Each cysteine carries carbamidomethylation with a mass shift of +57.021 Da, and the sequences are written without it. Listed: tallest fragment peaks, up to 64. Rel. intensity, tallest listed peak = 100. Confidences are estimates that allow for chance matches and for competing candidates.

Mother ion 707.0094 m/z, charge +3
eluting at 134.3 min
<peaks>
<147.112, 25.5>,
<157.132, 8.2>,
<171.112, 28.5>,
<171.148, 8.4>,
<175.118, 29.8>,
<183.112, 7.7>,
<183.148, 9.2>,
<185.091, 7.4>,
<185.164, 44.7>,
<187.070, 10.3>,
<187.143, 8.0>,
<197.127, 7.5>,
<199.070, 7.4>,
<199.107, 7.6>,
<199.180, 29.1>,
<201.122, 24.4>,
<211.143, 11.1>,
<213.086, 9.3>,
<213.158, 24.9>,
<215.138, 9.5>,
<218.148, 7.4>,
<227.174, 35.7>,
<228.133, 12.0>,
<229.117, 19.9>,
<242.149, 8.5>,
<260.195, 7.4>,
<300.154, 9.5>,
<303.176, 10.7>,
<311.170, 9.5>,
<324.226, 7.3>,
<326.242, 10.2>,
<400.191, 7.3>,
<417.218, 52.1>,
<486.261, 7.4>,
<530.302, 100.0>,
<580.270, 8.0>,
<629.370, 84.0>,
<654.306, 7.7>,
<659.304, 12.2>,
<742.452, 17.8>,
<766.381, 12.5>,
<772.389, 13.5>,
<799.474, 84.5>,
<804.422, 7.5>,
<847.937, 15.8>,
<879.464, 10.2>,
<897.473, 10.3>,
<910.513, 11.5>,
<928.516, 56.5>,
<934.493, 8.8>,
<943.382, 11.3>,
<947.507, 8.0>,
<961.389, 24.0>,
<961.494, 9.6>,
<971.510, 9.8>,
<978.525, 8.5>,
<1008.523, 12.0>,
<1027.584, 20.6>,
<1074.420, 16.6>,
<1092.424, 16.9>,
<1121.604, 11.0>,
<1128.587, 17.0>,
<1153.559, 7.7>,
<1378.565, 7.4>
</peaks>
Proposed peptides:
1) LGGTIDDCEMVEGLVLNQR | confident
Calculated monoisotopic mass: 2118.0085 Da
Share of listed intensity explained: 66%
Bonds covered: 12 of 18
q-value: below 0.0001
From protein: T-complex protein 1 subunit delta (CCT4, A0A671TEU4)
Stretches of unproven order: L1-G2, T4-E9
What each peak is: 175.12: y1; 303.18: y2; 417.22: y3; 530.30: y4; 629.37: y5; 742.45: y6; 799.47: y7; 928.52: y8; 1027.58: y9; 171.11: b2; 228.13: b3; 961.39: b9; 1092.42: b10; 400.19: y3-NH3; 910.51: y8-H2O; 311.17: b4-H2O; 654.31: b7-H2O; 943.38: b9-H2O; 1074.42: b10-H2O; 185.16: internal-LV-CO; 187.07: internal-EG; 187.14: internal-TI-CO; 197.13: internal-TI-H2O; 201.12: internal-ID-CO; 213.16: internal-LV; 215.14: internal-TI; 229.12: internal-ID; 300.15: internal-EGL; 326.24: internal-LVL

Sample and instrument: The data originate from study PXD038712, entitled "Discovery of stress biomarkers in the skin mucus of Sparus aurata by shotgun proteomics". The material is from Sparus aurata. Experimental condition: material: skin mucus; treatment: hypoxia. The protease used was trypsin. Analysis was carried out on Q Exactive.